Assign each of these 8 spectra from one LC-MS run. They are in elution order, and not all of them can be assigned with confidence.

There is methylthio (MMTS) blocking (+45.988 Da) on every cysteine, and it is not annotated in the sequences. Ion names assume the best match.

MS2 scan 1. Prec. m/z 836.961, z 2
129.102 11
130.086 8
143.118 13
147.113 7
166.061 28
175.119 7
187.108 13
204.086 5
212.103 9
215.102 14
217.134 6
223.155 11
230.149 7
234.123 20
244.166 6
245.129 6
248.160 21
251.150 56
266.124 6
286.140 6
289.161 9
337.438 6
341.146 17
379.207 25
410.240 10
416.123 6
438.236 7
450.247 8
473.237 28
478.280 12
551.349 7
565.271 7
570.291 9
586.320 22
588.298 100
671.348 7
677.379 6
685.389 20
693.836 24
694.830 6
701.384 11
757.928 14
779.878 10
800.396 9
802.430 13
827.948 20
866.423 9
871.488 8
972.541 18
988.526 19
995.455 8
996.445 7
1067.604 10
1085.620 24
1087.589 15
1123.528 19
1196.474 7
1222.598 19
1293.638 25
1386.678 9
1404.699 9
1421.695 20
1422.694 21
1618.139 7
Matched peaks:
147.113 y1
248.160 y2
588.298 y6
701.384 y7
802.430 y8
988.526 y10
1087.589 y11
757.928 y15++
473.237 b5
586.320 b6
685.389 b7
871.488 b9
972.541 b10
1085.620 b11
129.102 y1-H2O
130.086 y1-NH3
230.149 y2-H2O
570.291 y6-H2O
1067.604 b11-H2O
827.948 parent-H2O++
187.108 VS internal
212.103 PGG internal
341.146 PGGE internal
Leading candidate: GTKGD(+14.02)IVSVTLPGGETK - medium; GTK(+14.02)GDIVSVTLPGGETK - very low
Localization is not certain.
Taxon: Diaphorina citri

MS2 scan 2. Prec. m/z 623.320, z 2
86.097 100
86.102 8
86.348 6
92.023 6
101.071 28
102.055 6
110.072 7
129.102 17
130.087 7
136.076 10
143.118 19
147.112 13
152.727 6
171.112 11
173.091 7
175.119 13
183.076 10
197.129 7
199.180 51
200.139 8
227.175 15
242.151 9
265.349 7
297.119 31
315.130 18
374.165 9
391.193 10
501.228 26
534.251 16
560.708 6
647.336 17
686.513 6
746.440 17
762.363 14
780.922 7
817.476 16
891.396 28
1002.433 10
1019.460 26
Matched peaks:
175.119 y1
391.193 y3
534.251 y4
647.336 y5
762.363 y6
891.396 y7
1019.460 y8
227.175 b2
374.165 y3-NH3
1002.433 y8-NH3
501.228 y8-H2O++
199.180 a2
242.151 LQ internal
86.097 imm L/I
101.071 imm Q
102.055 imm E
Leading candidate: LLQEDLE(+14.02)SER - fairly high
Taxon: Diaphorina citri

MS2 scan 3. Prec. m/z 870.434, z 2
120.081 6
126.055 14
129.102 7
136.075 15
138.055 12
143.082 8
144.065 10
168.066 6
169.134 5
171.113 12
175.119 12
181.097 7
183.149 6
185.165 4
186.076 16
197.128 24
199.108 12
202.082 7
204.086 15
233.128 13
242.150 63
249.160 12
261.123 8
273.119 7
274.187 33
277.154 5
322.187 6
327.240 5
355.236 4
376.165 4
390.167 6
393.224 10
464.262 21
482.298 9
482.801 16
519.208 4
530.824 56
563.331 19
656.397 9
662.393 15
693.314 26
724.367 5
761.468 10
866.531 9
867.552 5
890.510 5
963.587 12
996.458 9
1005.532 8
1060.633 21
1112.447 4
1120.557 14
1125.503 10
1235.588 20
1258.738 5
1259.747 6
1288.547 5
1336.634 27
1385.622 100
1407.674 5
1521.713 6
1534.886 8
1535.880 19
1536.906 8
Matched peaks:
175.119 y1
274.187 y2
724.367 y6
996.458 y8
1125.503 y9
1385.622 y11
693.314 y11++
143.082 b2
242.150 b3
355.236 b4
327.240 a4
390.167 PYE internal
120.081 imm F
136.075 imm Y
Leading candidate: AAVIPYEE(+14.02)ETSFDVR - low; AAVIPYEEE(+14.02)TSFDVR - low
Localization is not certain.
Taxon: Diaphorina citri

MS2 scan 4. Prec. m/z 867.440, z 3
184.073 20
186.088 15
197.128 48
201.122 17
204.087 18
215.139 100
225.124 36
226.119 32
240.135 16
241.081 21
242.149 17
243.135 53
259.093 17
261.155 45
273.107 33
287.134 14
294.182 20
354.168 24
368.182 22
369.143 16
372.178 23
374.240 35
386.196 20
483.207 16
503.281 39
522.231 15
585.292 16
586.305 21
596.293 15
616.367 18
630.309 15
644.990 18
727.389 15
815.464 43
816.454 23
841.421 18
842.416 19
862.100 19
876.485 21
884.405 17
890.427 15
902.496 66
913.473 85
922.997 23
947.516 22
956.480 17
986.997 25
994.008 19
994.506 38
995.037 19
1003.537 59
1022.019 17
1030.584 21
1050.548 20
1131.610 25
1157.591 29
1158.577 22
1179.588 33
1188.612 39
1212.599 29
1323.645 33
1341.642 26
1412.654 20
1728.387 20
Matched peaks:
261.155 y2
374.240 y3
503.281 y4
616.367 y5
815.464 y7
902.496 y8
1003.537 y9
1131.610 y11
1188.612 y12
994.008 y19++
1050.548 y20++
1179.588 y22++
243.135 b2
372.178 b3
956.480 b8
1212.599 b10
1341.642 b11
727.389 y6-NH3
586.305 y12-NH3++
225.124 b2-H2O
354.168 b3-H2O
483.207 b4-H2O
596.293 b5-H2O
1323.645 b11-H2O
215.139 a2
186.088 AGG internal
241.081 EE-H2O internal
242.149 QI internal
259.093 EE internal
273.107 E(+14.02)E internal
287.134 SAQ internal
994.506 y19++ isotope
Leading candidate: ELEELGERLE(+14.02)EAGGATSAQIELNK - low; ELEELGE(+14.02)RLEEAGGATSAQIELNK - very low; ELEELGER(+14.02)LEEAGGATSAQIELNK - very low; ELEELGERLEE(+14.02)AGGATSAQIELNK - very low
Localization is not certain.

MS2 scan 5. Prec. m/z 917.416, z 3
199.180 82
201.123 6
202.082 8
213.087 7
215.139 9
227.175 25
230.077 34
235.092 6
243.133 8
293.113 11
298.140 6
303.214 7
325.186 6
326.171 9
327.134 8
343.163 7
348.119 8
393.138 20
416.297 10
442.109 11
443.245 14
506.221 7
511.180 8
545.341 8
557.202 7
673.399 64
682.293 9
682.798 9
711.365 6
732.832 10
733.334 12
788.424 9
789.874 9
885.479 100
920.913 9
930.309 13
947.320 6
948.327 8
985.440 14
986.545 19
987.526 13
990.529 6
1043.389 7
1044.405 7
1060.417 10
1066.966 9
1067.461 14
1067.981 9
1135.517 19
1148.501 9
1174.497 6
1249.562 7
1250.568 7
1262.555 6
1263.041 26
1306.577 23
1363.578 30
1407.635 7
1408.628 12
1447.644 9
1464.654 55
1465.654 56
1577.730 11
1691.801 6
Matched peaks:
303.214 y2
416.297 y3
545.341 y4
673.399 y6
788.424 y7
885.479 y8
443.245 y8++
986.545 y9
1135.517 y10
1250.568 y11
1408.628 y13
1465.654 y14
733.334 y14++
789.874 y15++
1691.801 y16
920.913 y17++
985.440 y18++
1066.966 y19++
1148.501 y20++
1262.555 y22++
227.175 b2
1447.644 y14-H2O
199.180 a2
213.087 PD internal
215.139 EL-CO internal
243.133 EL internal
293.113 YE internal
327.134 YY internal
1067.461 y19++ isotope
Leading candidate: LLNNYYECLIGTGN(+0.98)CTPDGAELKR - medium

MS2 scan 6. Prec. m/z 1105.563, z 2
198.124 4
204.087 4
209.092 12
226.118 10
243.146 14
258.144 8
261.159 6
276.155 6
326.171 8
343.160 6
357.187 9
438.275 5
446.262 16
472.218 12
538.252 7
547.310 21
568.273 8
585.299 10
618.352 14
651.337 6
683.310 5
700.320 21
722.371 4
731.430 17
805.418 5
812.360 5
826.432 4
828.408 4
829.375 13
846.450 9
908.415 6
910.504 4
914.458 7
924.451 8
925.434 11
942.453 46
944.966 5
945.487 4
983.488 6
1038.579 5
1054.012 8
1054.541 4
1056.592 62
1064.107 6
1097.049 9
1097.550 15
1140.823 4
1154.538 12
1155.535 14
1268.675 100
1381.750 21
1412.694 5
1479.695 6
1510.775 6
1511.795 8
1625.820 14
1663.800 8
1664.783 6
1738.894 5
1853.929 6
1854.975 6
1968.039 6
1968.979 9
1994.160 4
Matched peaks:
276.155 y2
446.262 y4
547.310 y5
618.352 y6
731.430 y7
846.450 y8
1056.592 y10
1268.675 y12
1381.750 y13
1510.775 y14
1625.820 y15
1738.894 y16
1853.929 y17
243.146 b2
357.187 b3
472.218 b4
585.299 b5
700.320 b6
829.375 b7
942.453 b8
1154.538 b10
1479.695 b13
1663.800 b15
258.144 y2-H2O
1038.579 y10-H2O
226.118 b2-NH3
568.273 b5-NH3
683.310 b6-NH3
924.451 b8-H2O
925.434 b8-NH3
914.458 a8
1097.049 parent-NH3++
326.171 LPD internal
343.160 NDL internal
538.252 PDPLD internal
651.337 PDPLDL internal
1097.550 parent-NH3++ isotope
1155.535 b10 isotope
Leading candidate: NKNDLDELPDPLDLATGLEK - high
Taxon: Diaphorina citri | Termini: one end was not made by the enzyme

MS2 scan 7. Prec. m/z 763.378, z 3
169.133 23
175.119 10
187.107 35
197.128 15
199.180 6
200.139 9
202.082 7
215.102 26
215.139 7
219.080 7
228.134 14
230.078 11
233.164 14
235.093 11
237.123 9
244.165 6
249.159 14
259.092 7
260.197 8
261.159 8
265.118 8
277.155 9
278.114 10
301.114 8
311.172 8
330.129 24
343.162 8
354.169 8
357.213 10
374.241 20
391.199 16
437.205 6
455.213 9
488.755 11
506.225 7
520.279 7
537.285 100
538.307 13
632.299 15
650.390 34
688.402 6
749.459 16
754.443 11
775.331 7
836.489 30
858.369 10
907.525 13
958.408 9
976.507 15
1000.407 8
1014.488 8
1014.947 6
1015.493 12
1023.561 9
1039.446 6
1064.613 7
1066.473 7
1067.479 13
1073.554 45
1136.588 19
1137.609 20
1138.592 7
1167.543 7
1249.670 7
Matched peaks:
260.197 y2
374.241 y3
650.390 y5
749.459 y6
836.489 y7
907.525 y8
1136.588 y10
1249.670 y11
215.102 b2
330.129 b3
775.331 b7
1039.446 b9
357.213 y3-NH3
520.279 y4-NH3
858.369 b8-H2O
187.107 a2
301.114 NDA internal
343.162 LND internal
391.199 YLN internal
506.225 YLND internal
Leading candidate: AE(+14.02)DMSNLTYLNDASVLYNLK - fairly high
Taxon: Diaphorina citri

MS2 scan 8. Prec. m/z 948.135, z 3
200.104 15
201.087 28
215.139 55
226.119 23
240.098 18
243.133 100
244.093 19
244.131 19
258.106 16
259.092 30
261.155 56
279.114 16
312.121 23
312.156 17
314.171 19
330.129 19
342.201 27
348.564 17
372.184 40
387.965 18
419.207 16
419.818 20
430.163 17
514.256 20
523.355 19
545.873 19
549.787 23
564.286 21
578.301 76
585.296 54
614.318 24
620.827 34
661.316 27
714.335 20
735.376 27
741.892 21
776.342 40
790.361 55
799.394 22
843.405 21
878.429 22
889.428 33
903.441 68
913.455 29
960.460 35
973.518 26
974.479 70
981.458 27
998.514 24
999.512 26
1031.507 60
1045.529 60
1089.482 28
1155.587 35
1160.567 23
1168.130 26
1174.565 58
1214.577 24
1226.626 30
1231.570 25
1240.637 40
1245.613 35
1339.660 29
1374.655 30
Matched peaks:
261.155 y2
661.316 y5
790.361 y6
903.441 y7
974.479 y8
1045.529 y9
1174.565 y10
1245.613 y11
1374.655 y12
243.133 b2
342.201 b3
843.405 b7
1155.587 b10
578.301 b10++
1226.626 b11
799.394 b14++
244.131 y2-NH3
372.184 y3-H2O
514.256 y9-H2O++
1339.660 b24-H2O++
215.139 a2
200.104 QA internal
201.087 EA internal
240.098 EQ-H2O internal
244.093 EN internal
258.106 EQ internal
259.092 EE internal
312.121 EEA-H2O internal
314.171 ALE internal
330.129 EEA internal
Leading candidate: LEVEKDELQAALEEAEAALEQE(+14.02)ENK - medium; LEVEKDELQAALEEAEAALEQEE(+14.02)NK - very low
Localization is not certain.
Taxon: Diaphorina citri

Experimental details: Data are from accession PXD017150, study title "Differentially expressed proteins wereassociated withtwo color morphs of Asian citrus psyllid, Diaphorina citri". The biological source of the sample is Diaphorina citri. The study compares protein profiles of blue and non-blue (gray and yellow) color morphs of the Asian citrus psyllid, which differ in flight capacity and in how efficiently they transmit the Huanglongbing-associated bacterium. It also asks how infection with that bacterium changes the abundance of immunity-related proteins in each morph. Whole psyllids cryoground, TCA/acetone precipitation, urea/TEAB resuspension, DTT reduction, MMTS alkylation, trypsin digestion, MCX SPE cleanup; LC-MS/MS on a Q Exactive. Digestion was done with trypsin. Which instrument? Q Exactive.